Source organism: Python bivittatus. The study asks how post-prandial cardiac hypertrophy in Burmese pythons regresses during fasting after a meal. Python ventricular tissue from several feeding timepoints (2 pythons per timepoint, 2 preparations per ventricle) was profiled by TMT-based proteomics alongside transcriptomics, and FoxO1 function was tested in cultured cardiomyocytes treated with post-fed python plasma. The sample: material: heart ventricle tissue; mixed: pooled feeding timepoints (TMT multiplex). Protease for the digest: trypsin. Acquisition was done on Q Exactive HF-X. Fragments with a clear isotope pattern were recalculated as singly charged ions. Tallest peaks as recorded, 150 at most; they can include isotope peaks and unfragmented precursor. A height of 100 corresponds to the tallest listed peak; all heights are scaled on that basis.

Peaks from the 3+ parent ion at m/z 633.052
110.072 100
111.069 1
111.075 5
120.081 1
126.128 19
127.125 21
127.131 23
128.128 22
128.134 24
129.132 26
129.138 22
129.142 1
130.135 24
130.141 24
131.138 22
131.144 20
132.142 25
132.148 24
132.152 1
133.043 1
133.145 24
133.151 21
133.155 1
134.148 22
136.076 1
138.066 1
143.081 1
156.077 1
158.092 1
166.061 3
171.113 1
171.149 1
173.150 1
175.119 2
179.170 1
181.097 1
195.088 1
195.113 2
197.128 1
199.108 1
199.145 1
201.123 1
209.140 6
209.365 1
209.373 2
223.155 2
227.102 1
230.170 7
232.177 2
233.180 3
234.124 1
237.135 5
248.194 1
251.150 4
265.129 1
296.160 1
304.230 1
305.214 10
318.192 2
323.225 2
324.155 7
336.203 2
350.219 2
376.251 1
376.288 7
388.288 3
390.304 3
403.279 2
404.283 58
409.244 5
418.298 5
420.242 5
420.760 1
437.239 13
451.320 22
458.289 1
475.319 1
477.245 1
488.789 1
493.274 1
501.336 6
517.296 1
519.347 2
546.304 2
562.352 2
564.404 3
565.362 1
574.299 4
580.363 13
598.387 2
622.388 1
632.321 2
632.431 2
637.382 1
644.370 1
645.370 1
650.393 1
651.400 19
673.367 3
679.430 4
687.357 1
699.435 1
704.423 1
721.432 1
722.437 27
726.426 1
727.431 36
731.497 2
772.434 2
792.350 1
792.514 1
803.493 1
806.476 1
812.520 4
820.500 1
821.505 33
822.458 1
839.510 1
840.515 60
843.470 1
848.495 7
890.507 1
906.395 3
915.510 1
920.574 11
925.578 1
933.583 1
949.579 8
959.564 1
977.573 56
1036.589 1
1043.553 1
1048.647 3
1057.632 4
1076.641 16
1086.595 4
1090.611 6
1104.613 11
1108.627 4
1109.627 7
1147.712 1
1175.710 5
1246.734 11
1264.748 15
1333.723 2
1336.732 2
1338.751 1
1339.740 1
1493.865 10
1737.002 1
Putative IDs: {"(tmtpro)-VPPEIHVVAAEK(tmtpro)": 0.99}
Mods: a TMTpro tag on the N-terminus and a TMTpro tag on K12
Formula: C75[13C]14H147N17[15N]4O23
Matched intensity: 84%
Bonds covered: 11 of 11
Protein: Titin (TTN, A0A9F5I8Y1)
Ion assignments:
  451.320 y1
  580.363 y2
  651.400 y3
  722.437 y4
  821.505 y5
  920.574 y6
  1057.632 y7
  1493.865 y11
  404.283 b1
  501.336 b2
  598.387 b3
  727.431 b4
  840.515 b5
  977.573 b6
  1076.641 b7
  1175.710 b8
  562.352 y2-18
  704.423 y4-18
  803.493 y5-18
  959.564 b6-18
  376.288 a1
  699.435 a4
  812.520 a5
  949.579 a6
  1048.647 a7
  1147.712 a8
  143.081 AA internal
  171.113 VA internal
  171.149 VV-28 internal
  195.113 PP internal
  199.108 PE-28 internal
  199.145 VV internal
  209.140 HV-28 internal
  223.155 IH-28 internal
  227.102 PE internal
  237.135 HV internal
  251.150 IH internal
  324.155 PPE internal
  336.203 HVV internal
  350.219 IHV internal
  437.239 PPEI internal
  477.245 PEIH internal
  574.299 PPEIH internal
  673.367 PPEIHV internal
  110.072 immonium H
  305.214 intact tag
  126.128 reporter ion
  127.125 reporter ion
  127.131 reporter ion
  128.128 reporter ion
  128.134 reporter ion
  129.132 reporter ion
  129.138 reporter ion
  129.142 reporter ion
  130.135 reporter ion
  130.141 reporter ion
  131.138 reporter ion
  131.144 reporter ion
  132.142 reporter ion
  132.148 reporter ion
  132.152 reporter ion
  133.145 reporter ion
  133.151 reporter ion
  133.155 reporter ion
  134.148 reporter ion
  111.075 immonium H isotope